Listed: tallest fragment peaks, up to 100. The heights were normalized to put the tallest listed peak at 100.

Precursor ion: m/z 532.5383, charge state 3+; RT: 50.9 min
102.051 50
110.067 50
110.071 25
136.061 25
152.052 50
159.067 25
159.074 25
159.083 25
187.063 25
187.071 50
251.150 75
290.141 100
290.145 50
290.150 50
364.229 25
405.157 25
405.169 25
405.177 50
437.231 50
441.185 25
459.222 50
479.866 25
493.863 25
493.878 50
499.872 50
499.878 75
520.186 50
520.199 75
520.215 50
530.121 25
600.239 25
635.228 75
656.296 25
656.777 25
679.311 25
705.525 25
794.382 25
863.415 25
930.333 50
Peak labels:
520.199  y4
635.228  y5
187.071  b2
290.145  y2
405.177  y3
499.872  p-H3PO4³⁺
110.071  imm H
159.074  a2
794.382  b7
Peptide: DALHLEDS(ph)DDDDR
Estimated probability: 99%
Molecular formula: C59H91N18O32P | Error: +9.2 ppm | Matched intensity: 27% | Cleavages seen: 6 of 12 | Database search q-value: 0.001 | Protein match: Uncharacterized protein (CHLRE_12g502400v5, A0A2K3D345) | Residues the ladder does not order: D1-A2, L3-D7, D12-R13

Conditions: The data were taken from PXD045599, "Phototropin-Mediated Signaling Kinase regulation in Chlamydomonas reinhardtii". Species sampled: Chlamydomonas reinhardtii. Proteins were subjected to digestion with trypsin. The spectra were recorded on TripleTOF 5600.